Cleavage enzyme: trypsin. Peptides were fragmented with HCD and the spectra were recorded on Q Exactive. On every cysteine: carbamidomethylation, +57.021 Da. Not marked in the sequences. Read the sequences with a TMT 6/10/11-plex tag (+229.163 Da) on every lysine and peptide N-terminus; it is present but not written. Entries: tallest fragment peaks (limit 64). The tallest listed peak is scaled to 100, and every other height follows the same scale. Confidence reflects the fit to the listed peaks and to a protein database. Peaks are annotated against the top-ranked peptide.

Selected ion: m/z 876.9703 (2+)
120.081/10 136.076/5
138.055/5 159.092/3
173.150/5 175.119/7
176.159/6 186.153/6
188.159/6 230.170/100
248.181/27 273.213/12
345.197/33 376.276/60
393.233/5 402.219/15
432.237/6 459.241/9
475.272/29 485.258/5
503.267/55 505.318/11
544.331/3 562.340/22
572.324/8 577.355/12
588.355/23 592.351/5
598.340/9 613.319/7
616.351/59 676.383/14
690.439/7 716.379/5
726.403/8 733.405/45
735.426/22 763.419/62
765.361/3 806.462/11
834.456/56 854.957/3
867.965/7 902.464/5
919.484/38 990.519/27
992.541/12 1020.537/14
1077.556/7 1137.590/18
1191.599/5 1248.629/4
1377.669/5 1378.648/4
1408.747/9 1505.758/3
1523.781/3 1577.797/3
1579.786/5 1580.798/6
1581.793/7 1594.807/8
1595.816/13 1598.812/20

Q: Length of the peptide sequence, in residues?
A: 12 amino acid residues.

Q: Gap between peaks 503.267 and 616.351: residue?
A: The separation is 113.084, consistent with leucine or isoleucine (L/I) at residue mass 113.084.

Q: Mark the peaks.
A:
376.276,y1+
505.318,y2+
562.340,y3+
676.383,y4+
733.405,y5+
919.484,y6+
990.519,y7+
1137.590,y8+
1408.747,y11+
345.197,b1+
402.219,b2+
503.267,b3+
616.351,b4+
763.419,b5+
834.456,b6+
1020.537,b7+
1077.556,b8+
1191.599,b9+
1248.629,b10+
1377.669,b11+
544.331,y3-H2O+
716.379,y5-NH3+
902.464,y6-NH3+
485.258,b3-H2O+
598.340,b4-H2O+
475.272,a3+
588.355,a4+
735.426,a5+
806.462,a6+
992.541,a7+
867.965,precursor-H2O++
120.081,Imm-F
159.092,Imm-W
230.170,intact tag

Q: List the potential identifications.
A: DGTLFAWGNGEK (99%)

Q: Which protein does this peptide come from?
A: Eukaryotic translation initiation factor 2A (EIF2A, Q9BY44), residues 47 to 58.

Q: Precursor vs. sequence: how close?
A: Referenced to the computed m/z of 876.9697, the error is +0.7 ppm.